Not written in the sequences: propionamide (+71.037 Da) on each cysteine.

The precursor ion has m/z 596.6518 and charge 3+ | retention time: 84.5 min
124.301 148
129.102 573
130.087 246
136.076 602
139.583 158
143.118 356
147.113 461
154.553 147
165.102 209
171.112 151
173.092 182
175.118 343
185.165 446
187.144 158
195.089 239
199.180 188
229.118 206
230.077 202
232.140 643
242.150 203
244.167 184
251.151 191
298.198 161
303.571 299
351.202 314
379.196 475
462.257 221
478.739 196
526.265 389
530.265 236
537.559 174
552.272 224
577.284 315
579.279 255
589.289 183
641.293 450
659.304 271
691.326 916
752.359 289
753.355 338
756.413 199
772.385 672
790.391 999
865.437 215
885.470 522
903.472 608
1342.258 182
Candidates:
#1 EPGLFDLIIVNDSLDK (99%)
Formula: C81H130N18O27 | Calculated monoisotopic mass: 1786.9353 Da | Bonds covered: 8 of 15 | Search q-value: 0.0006 | Source protein: Guanylate kinase (GUK1, P46195) | Measured neutral mass: 1786.934 Da | Stretches of unproven order: E1-D6, S13-D15
Fragment annotation: 147.113 (y1), 462.257 (y4), 577.284 (y5), 691.326 (y6), 790.391 (y7), 903.472 (y8), 659.304 (b6), 772.385 (b7), 885.470 (b8), 129.102 (y1-H2O), 130.087 (y1-NH3), 379.196 (b4-H2O), 526.265 (b5-H2O), 641.293 (b6-H2O), 143.118 (GL-CO internal), 171.112 (GL internal), 229.118 (DL internal), 230.077 (ND internal)

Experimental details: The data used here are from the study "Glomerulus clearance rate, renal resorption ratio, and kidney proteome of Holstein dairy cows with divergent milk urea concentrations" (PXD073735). The specimen is from Bos taurus. Conditions of this sample: strain: German Holstein; material: kidney cortex and medulla; medium: total mixed ration, 15% crude protein. The sample was digested using trypsin. Instrument | Q Exactive HF.